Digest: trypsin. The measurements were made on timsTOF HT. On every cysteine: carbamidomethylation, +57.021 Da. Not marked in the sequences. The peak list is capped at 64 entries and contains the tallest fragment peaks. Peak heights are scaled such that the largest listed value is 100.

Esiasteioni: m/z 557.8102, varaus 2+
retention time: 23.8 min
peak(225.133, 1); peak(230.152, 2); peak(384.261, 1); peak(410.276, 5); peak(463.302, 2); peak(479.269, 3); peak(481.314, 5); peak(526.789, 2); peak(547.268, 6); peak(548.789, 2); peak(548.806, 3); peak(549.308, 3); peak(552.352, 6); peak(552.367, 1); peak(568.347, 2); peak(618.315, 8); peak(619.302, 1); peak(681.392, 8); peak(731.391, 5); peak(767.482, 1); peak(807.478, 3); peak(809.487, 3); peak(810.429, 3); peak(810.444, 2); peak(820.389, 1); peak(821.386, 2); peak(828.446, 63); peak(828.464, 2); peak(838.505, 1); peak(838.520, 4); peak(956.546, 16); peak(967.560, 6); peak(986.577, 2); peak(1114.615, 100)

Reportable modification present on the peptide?
Modifications to report: none.

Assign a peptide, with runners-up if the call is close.
  GTKPLAKAAEE (confidence 0.99)

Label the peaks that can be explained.
m/z 230.152: int(TK)
m/z 384.261: int(LAKA)
m/z 410.276: int(KPLA)
m/z 481.314: int(PLAKA)
m/z 547.268: y5+
m/z 548.806: precursor-H2O++
m/z 549.308: precursor-H2O++ isotope
m/z 552.352: int(PLAKAA)
m/z 568.347: b6+
m/z 618.315: y6+
m/z 731.391: y7+
m/z 767.482: b8+
m/z 810.429: y8-H2O+
m/z 828.446: y8+
m/z 838.520: b9+
m/z 956.546: y9+
m/z 967.560: b10+
m/z 1114.615: precursor+

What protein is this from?
Uncharacterized protein (A0A6M4B9T0, Pseudomonas phage), residues 543 to 553.

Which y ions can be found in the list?
y5, y6, y7, y8 and y9.

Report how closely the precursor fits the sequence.
Error in ppm: +2.6 (calculated m/z 557.8088).

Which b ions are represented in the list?
b6, b8, b9 and b10.